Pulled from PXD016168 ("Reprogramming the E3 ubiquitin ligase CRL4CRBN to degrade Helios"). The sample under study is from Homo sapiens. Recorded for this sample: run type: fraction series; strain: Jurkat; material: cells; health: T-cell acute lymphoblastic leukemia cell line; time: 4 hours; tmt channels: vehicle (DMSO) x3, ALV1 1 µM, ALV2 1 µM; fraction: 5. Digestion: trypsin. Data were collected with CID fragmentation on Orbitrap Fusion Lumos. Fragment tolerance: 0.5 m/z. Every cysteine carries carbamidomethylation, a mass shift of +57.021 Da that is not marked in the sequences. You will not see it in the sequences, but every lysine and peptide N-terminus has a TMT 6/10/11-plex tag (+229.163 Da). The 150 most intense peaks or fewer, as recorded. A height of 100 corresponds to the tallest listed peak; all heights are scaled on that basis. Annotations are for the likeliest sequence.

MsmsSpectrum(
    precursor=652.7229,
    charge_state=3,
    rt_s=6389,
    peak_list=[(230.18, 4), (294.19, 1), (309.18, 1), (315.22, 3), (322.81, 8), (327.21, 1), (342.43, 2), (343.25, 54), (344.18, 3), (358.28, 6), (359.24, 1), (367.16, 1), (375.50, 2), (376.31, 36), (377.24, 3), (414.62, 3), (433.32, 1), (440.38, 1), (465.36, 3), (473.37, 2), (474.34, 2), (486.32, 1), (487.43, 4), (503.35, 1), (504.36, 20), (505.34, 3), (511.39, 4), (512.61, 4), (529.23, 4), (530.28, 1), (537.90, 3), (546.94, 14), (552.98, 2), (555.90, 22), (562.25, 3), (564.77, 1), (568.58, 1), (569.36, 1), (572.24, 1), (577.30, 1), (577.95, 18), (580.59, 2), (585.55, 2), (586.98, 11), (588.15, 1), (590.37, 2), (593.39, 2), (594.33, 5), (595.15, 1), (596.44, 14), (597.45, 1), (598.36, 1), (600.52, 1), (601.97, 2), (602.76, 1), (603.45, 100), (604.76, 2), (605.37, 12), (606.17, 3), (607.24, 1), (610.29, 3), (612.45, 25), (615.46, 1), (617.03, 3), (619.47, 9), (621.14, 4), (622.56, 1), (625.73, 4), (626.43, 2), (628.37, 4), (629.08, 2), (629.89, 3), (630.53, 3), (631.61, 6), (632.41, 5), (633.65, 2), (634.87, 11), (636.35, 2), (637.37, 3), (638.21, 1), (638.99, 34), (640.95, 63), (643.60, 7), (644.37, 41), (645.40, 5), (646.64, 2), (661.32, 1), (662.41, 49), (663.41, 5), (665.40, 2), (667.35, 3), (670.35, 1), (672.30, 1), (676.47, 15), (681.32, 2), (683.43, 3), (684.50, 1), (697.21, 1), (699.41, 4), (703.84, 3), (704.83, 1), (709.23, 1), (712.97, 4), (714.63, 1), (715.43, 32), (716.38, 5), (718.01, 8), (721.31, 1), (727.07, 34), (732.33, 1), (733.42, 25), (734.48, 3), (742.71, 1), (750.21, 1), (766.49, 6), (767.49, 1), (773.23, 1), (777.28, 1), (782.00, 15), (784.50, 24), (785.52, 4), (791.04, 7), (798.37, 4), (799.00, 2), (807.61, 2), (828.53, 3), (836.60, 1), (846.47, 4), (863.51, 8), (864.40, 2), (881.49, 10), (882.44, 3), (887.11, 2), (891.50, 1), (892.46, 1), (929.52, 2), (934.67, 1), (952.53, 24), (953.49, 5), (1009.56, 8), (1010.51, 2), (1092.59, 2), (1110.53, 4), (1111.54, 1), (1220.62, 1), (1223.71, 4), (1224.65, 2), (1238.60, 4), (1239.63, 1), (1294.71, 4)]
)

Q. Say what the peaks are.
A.
y1+ +K 376.31
y2+ +Q 504.36
y3+ +T 605.37
y4+ +G 662.41
y5+ +A 733.42
y6+ +L 846.47
y9++ +PQT 586.98
y10++ +T 637.37
b1+ +I 343.25
b4+ +PGV 596.44
b5+ +S 683.43
b6+ +T 784.50
b7+ +P 881.49
b8+ +Q 1009.56
b9++ +T 555.90
b10+ +L 1223.71
b10++ 612.45
b11+ +A 1294.71
b12++ +G 676.47
b13++ +T 727.07
b14++ +Q 791.04
y4-H2O+ 644.37
y5-H2O+ 715.43
y6-H2O+ 828.53
y7-H2O+ 929.52
y9-H2O++ 577.95
b6-H2O+ 766.49
b7-H2O+ 863.51
b9-H2O+ 1092.59
b9-H2O++ 546.94
b10-H2O++ 603.45
b11-H2O++ 638.99
b13-H2O++ 718.01
b14-H2O++ 782.00
a1+ 315.22
y1+ isotope 377.24
b4+ isotope 597.45
y4+ isotope 663.41
b5+ isotope 684.50
y5+ isotope 734.48
b6-H2O+ isotope 767.49
b6+ isotope 785.52
b7-H2O+ isotope 864.40
b7+ isotope 882.44
b8+ isotope 1010.51
b10+ isotope 1224.65

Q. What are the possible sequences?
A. IPGVSTPQTLAGTQK 0.99

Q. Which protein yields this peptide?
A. MAX gene-associated protein (MGA, Q8IWI9), residues 1553 to 1567.

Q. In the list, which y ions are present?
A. y1, y2, y3, y4, y5, y6, y9 and y10.

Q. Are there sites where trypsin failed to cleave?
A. The peptide contains none.